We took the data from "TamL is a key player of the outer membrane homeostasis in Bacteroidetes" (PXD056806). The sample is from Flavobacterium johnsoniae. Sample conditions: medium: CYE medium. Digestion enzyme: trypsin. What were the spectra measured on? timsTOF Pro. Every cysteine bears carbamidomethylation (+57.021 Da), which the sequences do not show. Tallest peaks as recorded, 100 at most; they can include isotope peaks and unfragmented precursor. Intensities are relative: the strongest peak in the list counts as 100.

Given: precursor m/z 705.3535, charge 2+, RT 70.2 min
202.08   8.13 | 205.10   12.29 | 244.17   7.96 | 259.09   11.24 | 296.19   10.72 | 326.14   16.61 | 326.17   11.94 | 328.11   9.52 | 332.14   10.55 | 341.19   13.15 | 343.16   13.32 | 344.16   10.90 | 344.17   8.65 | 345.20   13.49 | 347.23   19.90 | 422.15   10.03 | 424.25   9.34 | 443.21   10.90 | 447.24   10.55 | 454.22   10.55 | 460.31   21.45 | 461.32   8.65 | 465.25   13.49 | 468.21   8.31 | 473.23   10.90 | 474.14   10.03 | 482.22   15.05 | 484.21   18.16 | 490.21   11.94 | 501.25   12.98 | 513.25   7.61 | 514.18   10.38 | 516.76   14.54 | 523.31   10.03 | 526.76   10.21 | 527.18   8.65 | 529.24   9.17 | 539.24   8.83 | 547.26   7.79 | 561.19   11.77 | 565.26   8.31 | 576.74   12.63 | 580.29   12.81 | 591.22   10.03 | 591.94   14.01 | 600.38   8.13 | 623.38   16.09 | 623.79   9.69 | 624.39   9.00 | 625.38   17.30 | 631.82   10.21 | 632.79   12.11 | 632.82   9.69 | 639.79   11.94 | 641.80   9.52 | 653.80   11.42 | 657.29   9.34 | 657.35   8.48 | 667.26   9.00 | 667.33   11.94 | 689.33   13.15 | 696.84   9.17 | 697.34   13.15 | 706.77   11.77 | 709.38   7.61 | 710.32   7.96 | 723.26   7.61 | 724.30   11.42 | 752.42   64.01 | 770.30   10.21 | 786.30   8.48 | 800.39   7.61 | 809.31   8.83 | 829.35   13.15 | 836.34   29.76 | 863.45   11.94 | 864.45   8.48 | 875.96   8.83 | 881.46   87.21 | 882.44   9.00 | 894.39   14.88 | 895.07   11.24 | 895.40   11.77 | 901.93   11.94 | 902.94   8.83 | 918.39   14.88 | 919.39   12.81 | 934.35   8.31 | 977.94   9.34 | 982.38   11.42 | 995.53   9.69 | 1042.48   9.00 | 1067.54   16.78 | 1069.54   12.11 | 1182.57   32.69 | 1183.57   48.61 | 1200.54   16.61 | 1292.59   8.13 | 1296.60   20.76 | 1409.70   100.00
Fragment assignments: b(3)-NH3 326.14 | b(3) 343.16 | y(3) 347.23 | int. EEY 422.15 | y(4) 460.31 | y(4) M+1 461.32 | a(4) 501.25 | b(4) 529.24 | y(5) 623.38 | y(5) M+1 624.39 | parent-NH3²⁺ 696.84 | y(6) 752.42 | b(6)-NH3 770.30 | y(7)-H2O 863.45 | y(7)-H2O M+1 864.45 | y(7) 881.46 | y(8) 1067.54 | y(9) 1182.57 | y(10) 1296.60
Candidate: LNDWEEYITVK
Match confidence: 99%
Other contenders: n/a
Source protein: Peptidase S24 (BKM63_11490, A0A1J7BU62); Position in protein: 170-180; Organism: Flavobacterium johnsoniae; Observed mass: 1408.692 Da